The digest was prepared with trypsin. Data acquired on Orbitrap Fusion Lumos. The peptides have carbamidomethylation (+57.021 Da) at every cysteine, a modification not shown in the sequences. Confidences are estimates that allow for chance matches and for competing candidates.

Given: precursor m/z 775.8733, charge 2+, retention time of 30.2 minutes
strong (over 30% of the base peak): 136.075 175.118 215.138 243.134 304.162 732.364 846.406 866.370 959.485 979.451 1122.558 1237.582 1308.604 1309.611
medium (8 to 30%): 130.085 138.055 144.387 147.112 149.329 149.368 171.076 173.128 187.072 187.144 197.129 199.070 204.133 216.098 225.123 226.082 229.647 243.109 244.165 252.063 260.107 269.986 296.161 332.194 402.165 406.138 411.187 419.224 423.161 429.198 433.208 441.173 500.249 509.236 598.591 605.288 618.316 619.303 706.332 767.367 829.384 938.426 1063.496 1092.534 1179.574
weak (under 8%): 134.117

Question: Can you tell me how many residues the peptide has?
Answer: 13 amino acid residues.

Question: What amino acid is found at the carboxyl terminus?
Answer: R (arginine).

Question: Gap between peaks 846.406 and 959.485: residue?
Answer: Gap: 113.079 | Match: leucine or isoleucine (L/I) | Residue mass: 113.084

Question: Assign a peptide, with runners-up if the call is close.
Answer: EIADYINNGKEER - confident

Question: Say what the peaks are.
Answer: 175.118 y1, 304.162 y2, 433.208 y3, 618.316 y5, 732.364 y6, 846.406 y7, 959.485 y8, 1122.558 y9, 1237.582 y10, 619.303 y10++, 1308.604 y11, 243.134 b2, 429.198 b4, 829.384 y7-NH3, 225.123 b2-H2O, 296.161 b3-H2O, 411.187 b4-H2O, 215.138 a2, 767.367 prec-NH3++, 187.072 internal AD, 136.075 Imm-Y, 1309.611 y11 iso1

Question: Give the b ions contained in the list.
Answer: b2 and b4.

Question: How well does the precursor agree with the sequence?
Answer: By calculation the m/z is 775.8759, which means an error of -3.4 ppm.

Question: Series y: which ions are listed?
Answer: y1, y2, y3, y5, y6, y7, y8, y9, y10 and y11.